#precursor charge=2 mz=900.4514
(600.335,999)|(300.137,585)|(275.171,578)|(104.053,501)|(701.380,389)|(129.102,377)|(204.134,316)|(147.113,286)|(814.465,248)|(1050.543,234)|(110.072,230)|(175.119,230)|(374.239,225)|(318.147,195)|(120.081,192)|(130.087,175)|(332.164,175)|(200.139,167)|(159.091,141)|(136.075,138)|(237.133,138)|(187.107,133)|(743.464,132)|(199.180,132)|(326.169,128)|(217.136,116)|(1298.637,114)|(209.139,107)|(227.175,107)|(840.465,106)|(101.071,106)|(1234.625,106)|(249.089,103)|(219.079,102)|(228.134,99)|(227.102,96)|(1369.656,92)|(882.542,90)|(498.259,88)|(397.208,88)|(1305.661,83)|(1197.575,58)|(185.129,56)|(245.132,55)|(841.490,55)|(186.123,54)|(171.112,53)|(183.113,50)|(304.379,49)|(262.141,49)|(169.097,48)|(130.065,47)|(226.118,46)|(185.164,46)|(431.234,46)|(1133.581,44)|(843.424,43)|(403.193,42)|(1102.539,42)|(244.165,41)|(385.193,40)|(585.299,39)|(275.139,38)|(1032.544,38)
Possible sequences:
- VSMLATM[Dioxidation]GYITPEVAGK (90%)
Mass error: +2.1 ppm
Explained intensity: 67%
Annotated peaks:
mz,ion
104.05,Imm-M
129.10,y1-H2O
130.09,y1-NH3
136.08,Imm-Y
147.11,y1
169.10,b2-H2O
171.11,VA internal
185.13,LA internal
186.12,y2-H2O
187.11,b2
204.13,y2
217.14,ML-CO internal
219.08,SM internal
227.10,PE internal
228.13,VAG internal
245.13,ML internal
275.17,y3
300.14,b3-H2O
318.15,b3
326.17,PEV internal
332.16,SML internal
374.24,y4
397.21,PEVA internal
431.23,b4
585.30,b6-H2O
600.34,y6
701.38,y7
814.47,y8
1197.58,y11
1298.64,y12
1369.66,y13

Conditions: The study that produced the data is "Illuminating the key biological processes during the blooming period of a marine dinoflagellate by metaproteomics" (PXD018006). Taxonomy: Prorocentrum donghaiense. Conditions of this sample: material: cells (field phytoplankton); setting: coastal sea, dinoflagellate bloom area; extract: tryptic peptides, high-pH reversed-phase fraction. The digest was prepared with trypsin. Acquisition details: instrument Q Exactive HF, fragmentation HCD.